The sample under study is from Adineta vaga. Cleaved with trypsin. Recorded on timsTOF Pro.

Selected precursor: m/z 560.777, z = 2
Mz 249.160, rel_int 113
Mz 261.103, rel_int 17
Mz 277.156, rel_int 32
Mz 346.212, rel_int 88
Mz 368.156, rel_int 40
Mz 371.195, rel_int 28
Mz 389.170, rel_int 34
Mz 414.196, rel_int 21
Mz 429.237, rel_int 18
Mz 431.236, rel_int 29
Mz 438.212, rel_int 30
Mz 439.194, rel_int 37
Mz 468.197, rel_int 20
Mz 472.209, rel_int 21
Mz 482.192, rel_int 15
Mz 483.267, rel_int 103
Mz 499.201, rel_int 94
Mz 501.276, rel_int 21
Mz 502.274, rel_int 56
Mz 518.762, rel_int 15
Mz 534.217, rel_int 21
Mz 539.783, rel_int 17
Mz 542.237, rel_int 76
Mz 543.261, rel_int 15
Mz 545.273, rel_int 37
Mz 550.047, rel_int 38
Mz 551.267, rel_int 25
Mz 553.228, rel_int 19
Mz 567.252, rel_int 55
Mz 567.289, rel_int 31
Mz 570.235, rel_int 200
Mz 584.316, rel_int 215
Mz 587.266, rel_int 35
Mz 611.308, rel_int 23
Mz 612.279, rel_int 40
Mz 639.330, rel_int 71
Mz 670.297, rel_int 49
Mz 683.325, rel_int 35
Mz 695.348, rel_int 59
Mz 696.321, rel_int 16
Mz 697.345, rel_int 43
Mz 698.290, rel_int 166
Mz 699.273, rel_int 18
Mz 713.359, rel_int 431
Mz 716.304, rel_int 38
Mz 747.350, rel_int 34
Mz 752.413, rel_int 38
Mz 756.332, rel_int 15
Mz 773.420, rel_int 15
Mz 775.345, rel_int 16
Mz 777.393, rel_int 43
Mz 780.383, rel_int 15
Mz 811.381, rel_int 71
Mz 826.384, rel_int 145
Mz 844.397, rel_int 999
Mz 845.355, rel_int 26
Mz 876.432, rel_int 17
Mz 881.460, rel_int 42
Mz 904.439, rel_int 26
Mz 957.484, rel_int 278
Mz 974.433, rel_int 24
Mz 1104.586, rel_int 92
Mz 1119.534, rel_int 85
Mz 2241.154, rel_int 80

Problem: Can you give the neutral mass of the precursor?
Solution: 1119.539 Da; that is (m/z − 1.00728) times 2.

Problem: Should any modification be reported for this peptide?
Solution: Negative.

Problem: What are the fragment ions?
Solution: y3+ at 346.21; y4+ at 483.27; y5+ at 584.32; y6+ at 713.36; y7+ at 844.40; y8+ at 957.48; b2+ at 277.16; b6+ at 775.35; b8+ at 974.43; y5-NH3+ at 567.29; y6-H2O+ at 695.35; y7-H2O+ at 826.38; a2+ at 249.16; a6+ at 747.35; internal-ETH at 368.16; internal-THAQ at 438.21; internal-ETHA at 439.19; internal-METH at 499.20

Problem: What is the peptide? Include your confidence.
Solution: YLMETHAQK
Probability: 99%